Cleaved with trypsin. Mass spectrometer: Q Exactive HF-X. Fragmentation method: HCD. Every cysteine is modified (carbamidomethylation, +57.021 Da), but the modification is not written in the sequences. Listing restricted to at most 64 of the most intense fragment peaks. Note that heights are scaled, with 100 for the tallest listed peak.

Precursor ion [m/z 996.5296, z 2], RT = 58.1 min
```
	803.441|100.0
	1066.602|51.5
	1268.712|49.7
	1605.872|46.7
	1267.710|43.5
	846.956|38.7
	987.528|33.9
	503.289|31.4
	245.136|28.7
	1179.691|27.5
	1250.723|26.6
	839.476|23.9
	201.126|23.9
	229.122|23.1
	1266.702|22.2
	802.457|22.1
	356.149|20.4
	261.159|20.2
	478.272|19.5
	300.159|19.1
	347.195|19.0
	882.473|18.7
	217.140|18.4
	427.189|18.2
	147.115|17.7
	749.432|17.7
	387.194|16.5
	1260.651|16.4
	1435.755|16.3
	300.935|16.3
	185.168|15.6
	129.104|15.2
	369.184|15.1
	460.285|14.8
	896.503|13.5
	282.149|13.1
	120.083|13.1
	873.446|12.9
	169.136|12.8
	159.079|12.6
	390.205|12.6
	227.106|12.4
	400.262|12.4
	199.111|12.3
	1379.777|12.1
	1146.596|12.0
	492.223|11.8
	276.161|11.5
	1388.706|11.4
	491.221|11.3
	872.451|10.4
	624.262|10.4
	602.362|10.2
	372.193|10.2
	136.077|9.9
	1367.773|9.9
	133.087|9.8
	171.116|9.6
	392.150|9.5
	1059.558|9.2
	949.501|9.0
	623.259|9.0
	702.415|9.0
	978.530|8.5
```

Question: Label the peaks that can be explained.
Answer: 147.115 y1, 276.161 y2, 347.195 y3, 460.285 y4, 702.415 y6, 839.476 y7, 1066.602 y10, 1179.691 y11, 1250.723 y12, 1379.777 y13, 1605.872 y15, 803.441 y15++, 846.956 y16++, 882.473 y17++, 229.122 b2, 300.159 b3, 387.194 b4, 129.104 y1-H2O, 978.530 y9-NH3, 282.149 b3-H2O, 369.184 b4-H2O, 201.126 a2, 987.528 precursor-H2O++, 159.079 internal AS, 171.116 internal VA, 199.111 internal PE-CO, 227.106 internal PE, 356.149 internal PEE, 427.189 internal PEEA

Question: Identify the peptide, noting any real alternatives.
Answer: EVASPEEALAGVHEILAEK 99%
Likely co-fragmented peptide: LMMTQQNSYFFVLENK [z=2] - 245.136 b2, 261.159 y2, 390.205 y3, 503.289 y4, 602.362 y5, 749.432 y6, 896.503 y7, 1146.596 y9, 1260.651 y10, 1388.706 y11